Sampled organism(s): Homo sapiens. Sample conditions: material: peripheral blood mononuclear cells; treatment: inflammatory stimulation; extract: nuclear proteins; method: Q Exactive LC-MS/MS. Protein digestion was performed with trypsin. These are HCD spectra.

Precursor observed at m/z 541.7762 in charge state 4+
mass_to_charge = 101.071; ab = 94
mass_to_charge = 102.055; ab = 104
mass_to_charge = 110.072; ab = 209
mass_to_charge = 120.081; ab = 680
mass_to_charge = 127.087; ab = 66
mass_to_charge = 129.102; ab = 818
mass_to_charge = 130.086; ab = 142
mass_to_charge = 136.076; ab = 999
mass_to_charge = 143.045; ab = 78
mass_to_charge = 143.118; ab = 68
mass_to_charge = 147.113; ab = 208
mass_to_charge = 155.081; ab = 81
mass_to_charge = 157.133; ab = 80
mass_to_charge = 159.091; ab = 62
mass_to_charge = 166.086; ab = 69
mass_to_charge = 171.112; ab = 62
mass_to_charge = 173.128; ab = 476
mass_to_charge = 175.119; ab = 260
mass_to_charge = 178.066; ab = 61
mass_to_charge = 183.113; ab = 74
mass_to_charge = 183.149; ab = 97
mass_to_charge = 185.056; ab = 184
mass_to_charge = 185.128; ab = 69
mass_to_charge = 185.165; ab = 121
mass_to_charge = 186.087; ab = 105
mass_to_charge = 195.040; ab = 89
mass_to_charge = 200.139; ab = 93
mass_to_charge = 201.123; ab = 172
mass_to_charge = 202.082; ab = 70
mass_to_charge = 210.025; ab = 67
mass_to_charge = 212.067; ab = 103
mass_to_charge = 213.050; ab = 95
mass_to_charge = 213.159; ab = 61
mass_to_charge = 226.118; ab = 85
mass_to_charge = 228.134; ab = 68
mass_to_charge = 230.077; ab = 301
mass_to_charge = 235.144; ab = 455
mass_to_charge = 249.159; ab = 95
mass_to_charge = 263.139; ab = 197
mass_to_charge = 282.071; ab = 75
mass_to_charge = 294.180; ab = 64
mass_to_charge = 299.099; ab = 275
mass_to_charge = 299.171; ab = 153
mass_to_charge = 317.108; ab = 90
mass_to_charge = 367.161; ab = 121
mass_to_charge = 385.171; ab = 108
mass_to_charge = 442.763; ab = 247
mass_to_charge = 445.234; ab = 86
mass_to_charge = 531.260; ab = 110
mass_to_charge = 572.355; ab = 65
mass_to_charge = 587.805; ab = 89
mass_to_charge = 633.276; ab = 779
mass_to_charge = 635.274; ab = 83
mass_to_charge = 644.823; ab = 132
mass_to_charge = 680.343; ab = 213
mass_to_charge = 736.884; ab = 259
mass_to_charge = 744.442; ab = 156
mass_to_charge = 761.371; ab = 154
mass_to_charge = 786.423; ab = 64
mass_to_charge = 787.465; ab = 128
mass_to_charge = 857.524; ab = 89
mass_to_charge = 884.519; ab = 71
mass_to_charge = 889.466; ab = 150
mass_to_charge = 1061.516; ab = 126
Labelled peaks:
y1 +R	175.119
y5	633.276
y6 +K	761.371
y7 +K	889.466
y7^2+	445.234
y9 +GD	1061.516
y9^2+	531.260
y10^2+ +L	587.805
y11^2+ +N	644.823
y12^2+ +A	680.343
y13^2+ +L	736.884
y14^2+ +V	786.423
b2 +DN	230.077
b3 +S	317.108
b2-18	212.067
b2-17	213.050
b3-18	299.099
a2	202.082
LAN internal	299.171
imm Y	136.076
Candidate: DNSIYVLANLGDKKPC[Carbamidomethyl]NSR (prob. 99%)
Elemental formula: C91H150N28O31S
Share of listed intensity explained: 41%
Backbone bonds with an ion: 12 of 18
Protein match: Pantetheine hydrolase VNN2 (VNN2, O95498)
Protein positions: 131-149
Observed mass: 2163.076 Da
Stretches of unproven order: D1-N2, I4-Y5, G11-D12, P15-S18